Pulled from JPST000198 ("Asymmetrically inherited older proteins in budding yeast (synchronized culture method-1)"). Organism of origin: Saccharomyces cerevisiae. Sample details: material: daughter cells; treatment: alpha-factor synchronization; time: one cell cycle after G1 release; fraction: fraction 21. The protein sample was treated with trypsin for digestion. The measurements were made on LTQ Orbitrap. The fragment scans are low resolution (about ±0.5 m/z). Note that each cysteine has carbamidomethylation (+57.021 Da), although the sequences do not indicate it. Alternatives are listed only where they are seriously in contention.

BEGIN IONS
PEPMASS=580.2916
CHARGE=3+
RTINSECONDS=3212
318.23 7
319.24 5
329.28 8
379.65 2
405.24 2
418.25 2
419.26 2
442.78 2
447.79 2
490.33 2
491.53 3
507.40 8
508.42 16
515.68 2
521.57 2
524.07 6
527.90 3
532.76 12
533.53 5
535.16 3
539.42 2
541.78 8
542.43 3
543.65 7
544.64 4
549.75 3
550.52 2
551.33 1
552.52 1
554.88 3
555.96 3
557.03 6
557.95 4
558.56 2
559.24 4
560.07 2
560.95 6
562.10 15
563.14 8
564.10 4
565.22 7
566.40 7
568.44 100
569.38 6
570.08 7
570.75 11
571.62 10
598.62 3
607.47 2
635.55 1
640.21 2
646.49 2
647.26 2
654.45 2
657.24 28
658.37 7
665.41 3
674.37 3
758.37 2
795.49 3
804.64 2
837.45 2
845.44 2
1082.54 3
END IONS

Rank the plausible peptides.
1) MGKPFIYGSTPQQER | firm

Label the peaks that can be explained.
y5^2 = 329.28, b10-H2O^2 = 532.76, b10^2 = 541.78, y5 = 657.24, y5 M+1 = 658.37, b6 = 674.37, b7 = 837.45, y7 = 845.44, b10 = 1082.54

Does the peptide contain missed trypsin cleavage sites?
The peptide contains none.

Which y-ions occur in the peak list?
y5 and y7.

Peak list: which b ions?
b6, b7 and b10.

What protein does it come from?
General transcription and DNA repair factor IIH helicase/translocase subunit XPB/SSL2 (SSL2, Q00578), residues 622 to 636.